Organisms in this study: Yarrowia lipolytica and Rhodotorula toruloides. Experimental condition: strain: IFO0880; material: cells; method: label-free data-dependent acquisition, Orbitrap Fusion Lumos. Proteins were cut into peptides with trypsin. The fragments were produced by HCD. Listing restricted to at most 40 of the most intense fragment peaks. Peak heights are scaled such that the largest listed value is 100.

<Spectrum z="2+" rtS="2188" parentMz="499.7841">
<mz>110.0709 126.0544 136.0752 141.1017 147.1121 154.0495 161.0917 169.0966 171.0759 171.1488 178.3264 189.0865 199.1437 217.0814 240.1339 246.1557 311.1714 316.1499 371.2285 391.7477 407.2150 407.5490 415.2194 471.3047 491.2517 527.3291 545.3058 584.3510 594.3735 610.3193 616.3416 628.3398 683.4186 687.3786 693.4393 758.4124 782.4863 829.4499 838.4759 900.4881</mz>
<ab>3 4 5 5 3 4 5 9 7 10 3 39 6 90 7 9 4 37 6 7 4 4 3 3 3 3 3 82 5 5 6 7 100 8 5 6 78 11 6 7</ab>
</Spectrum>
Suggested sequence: SEVVGRPLAA
Conf.: very strong
PTMs: none | Calculated monoisotopic mass: 997.5556 Da | Precursor error: -2.0 ppm | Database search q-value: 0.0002 | Neutral mass: 997.554 Da | Specificity: one end was not made by the enzyme | Order not fixed by the main ion series: S1-E2, P7-L8
What each peak is:
161.0917 y2+
371.2285 y4+
527.3291 y5+
584.3510 y6+
683.4186 y7+
782.4863 y8+
391.7477 y8++
217.0814 b2+
316.1499 b3+
415.2194 b4+
628.3398 b6+
838.4759 b8+
189.0865 a2+
171.1488 VV-CO internal
199.1437 VV internal